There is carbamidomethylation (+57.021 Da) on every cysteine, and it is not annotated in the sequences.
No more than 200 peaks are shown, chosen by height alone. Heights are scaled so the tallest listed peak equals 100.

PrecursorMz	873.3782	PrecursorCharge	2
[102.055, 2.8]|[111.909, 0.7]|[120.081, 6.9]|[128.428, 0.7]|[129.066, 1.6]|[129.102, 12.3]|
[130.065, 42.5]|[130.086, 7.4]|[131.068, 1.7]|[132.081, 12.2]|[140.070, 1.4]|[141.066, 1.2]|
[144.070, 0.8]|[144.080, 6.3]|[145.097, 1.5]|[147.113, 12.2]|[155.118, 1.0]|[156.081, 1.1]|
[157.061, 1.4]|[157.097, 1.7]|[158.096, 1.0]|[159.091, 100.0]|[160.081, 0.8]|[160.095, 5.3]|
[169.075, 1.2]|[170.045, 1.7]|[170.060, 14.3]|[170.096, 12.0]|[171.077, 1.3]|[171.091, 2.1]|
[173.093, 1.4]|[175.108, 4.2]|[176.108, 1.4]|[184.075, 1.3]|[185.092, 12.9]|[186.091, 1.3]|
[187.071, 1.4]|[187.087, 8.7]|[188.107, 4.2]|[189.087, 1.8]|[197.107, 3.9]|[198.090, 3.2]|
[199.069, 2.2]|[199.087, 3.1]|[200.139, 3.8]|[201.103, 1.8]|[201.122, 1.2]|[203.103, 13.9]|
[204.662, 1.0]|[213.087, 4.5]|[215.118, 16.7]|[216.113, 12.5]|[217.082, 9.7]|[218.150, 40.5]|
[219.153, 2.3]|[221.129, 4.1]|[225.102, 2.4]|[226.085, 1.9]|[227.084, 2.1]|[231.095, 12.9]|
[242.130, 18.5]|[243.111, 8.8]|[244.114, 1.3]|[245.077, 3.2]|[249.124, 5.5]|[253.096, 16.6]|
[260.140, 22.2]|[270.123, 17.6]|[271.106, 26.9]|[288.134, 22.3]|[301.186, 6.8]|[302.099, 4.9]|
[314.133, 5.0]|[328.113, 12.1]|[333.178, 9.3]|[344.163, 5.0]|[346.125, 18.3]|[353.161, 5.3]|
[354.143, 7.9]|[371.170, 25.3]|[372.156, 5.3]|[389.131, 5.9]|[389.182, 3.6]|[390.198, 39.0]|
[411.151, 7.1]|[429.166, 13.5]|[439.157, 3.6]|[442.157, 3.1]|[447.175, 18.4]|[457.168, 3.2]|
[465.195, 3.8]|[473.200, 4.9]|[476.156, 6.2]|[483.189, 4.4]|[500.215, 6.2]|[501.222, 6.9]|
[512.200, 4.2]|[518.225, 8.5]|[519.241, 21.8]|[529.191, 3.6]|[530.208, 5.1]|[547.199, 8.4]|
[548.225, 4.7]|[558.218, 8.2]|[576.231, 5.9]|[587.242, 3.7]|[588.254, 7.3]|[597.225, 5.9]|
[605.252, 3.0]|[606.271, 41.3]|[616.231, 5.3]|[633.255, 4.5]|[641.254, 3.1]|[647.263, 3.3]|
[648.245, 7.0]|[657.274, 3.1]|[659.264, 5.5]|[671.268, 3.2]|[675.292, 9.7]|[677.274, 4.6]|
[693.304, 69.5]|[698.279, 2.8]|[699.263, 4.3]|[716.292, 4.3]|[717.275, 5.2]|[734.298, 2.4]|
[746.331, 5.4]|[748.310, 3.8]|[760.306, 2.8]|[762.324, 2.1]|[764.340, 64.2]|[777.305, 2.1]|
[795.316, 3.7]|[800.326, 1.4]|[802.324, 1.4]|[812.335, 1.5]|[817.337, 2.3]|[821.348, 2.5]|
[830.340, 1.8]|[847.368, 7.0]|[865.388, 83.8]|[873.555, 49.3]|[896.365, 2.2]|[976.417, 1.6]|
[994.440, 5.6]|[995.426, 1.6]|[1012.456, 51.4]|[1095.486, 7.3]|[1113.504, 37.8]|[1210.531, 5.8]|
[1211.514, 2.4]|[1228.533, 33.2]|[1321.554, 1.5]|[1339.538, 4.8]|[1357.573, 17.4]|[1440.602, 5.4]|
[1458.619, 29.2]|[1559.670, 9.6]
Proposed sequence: WTTEDTFTASSEGDAK
Confidence: 0.99
Modified residues: none; Theoretical neutral mass: 1744.7428 Da; Precursor mass error: -0.5 ppm; Explained intensity: 64%; Bond coverage: 15 of 15; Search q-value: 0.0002; Measured neutral mass: 1744.742 Da
Explained peaks:
159.09: imm(W)
865.39: y9
693.30: y7
764.34: y8
1012.46: y10
606.27: y6
218.15: y2
390.20: y4
1113.50: y11
1228.53: y12
1458.62: y14
371.17: b3-H2O
288.13: b2
260.14: a2
519.24: y5
447.18: int. TTED
346.13: int. TED
270.12: b2-H2O
1357.57: y13
203.10: int. TT
185.09: int. TT-H2O
129.10: y1-H2O
147.11: y1
328.11: int. TED-H2O
675.29: y7-H2O
217.08: int. DT
1559.67: y15
333.18: y3
518.23: b4
130.09: y1-NH3
1095.49: y11-H2O
120.08: imm(F)
500.22: b4-H2O
389.13: int. SEGD
1210.53: y12-H2O
994.44: y10-H2O
249.12: int. TF
746.33: y8-H2O
1440.60: y14-H2O
160.10: imm(W) 13C
302.10: int. EGD
633.26: b5
716.29: b6-H2O
175.11: int. TT-CO
221.13: int. TF-CO
200.14: y2-H2O
465.20: int. DTFT
389.18: b3
245.08: int. ED
605.25: a5
102.06: imm(E)
734.30: b6
1211.51: y12-NH3
219.15: y2 13C
199.07: int. DT-H2O
189.09: int. DT-CO
995.43: y10-NH3
145.10: int. TA-CO
187.07: int. EG
173.09: int. TA
201.12: y2-NH3

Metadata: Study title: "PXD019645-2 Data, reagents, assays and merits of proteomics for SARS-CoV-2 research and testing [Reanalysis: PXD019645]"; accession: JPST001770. enzyme=trypsin. Instrument = Orbitrap Fusion Lumos.